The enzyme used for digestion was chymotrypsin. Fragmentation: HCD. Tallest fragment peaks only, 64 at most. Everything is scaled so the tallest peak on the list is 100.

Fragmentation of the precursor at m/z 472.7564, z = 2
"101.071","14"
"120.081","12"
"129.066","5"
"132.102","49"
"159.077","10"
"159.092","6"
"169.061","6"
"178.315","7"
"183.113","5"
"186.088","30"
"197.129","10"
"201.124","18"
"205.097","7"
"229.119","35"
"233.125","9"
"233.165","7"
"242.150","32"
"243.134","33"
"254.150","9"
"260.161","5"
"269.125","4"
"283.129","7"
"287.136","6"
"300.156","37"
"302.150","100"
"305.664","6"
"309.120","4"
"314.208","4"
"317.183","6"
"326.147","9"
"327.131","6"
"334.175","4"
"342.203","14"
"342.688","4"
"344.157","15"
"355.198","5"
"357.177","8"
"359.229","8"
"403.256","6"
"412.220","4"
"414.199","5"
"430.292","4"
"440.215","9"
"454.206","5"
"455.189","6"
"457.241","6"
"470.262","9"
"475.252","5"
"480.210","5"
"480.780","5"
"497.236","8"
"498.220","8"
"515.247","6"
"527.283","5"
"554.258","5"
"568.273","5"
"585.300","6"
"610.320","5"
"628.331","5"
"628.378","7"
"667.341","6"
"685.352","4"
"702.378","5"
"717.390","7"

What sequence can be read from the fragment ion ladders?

A neutral mass of 943.498 Da follows from the precursor at m/z 472.7564 with charge 2+.

Stepping through the y ions from the C-terminus, beginning from water plus a proton (19.018):
y1 132.102: +113.084 = L/I
y2 260.161: +128.059 = Q
y3 317.183: +57.022 = G
y5 475.252: +158.069 = a gap, perhaps A + S, or G + T
Last y ion to whole peptide (MH+): 469.25 = an unassigned stretch

Series: b; read from: N-terminus; start: a proton (1.007):
b2 229.119: +228.112 = a gap, perhaps D + L/I, or E + V, or M + P
b3 342.203: +113.084 = L/I
b4 470.262: +128.059 = Q
b5 527.283: +57.021 = G
b6 628.331: +101.048 = T
b7 685.352: +57.021 = G
The whole peptide (MH+ - H2O) lies 241.14 above the last b ion, matching a gap, perhaps L/I + Q

Putting the steps together: (228.112 Da)LQGTGQL. This is not a full sequence. Leu and Ile weigh the same, so both are written L.

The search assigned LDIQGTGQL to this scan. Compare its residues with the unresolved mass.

LD weighs 228.111, for the gap of 228.112.
Peptide mass: 943.497 Da (calculated).

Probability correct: 0.99
What each peak is:
  132.10 y(1)
  260.16 y(2)
  317.18 y(3)
  475.25 y(5)
  229.12 b(2)
  342.20 b(3)
  470.26 b(4)
  527.28 b(5)
  628.33 b(6)
  685.35 b(7)
  242.15 y(2)-H2O
  243.13 y(2)-NH3
  300.16 y(3)-NH3
  457.24 y(5)-H2O
  585.30 y(6)-H2O
  610.32 b(6)-H2O
  667.34 b(7)-H2O
  201.12 a(2)
  314.21 a(3)
  269.13 internal QGT-H2O
  287.14 internal QGT
  344.16 internal QGTG
  357.18 internal DIQ
  414.20 internal DIQG
  101.07 Q immonium